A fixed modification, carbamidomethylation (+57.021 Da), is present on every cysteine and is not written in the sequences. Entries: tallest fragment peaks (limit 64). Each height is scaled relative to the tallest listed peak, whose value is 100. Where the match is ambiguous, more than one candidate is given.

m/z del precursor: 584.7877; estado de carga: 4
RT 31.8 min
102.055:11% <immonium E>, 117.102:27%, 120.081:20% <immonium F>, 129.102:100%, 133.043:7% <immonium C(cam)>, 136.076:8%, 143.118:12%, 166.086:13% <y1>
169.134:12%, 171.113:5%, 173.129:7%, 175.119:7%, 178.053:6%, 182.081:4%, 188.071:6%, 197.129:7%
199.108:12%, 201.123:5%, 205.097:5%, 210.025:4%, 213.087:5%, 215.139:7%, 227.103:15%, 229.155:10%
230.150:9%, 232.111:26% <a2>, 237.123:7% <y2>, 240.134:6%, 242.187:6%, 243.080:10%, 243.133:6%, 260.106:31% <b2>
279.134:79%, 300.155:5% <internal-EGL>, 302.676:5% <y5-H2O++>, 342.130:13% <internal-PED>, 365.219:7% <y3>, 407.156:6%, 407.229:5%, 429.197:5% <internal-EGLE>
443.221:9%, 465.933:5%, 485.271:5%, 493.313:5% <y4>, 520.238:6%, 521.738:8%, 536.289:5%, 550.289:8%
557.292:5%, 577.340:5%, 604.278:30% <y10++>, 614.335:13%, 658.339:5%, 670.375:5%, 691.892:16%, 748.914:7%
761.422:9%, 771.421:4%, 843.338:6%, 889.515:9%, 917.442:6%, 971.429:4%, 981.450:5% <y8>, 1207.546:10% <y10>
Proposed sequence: VCVTKEGLELPEDEDEKKAF
ID confidence: 90%
Other possibilities: n/a
Molecular formula: C101H162N24O37S
Matched intensity: 27%
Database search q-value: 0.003
Precursor neutral mass: 2335.122 Da

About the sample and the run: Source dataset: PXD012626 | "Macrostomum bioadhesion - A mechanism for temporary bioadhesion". The origin of the sample is Macrostomum lignano. The proteins were cleaved with chymotrypsin. Instrument: Q Exactive; fragmentation: HCD.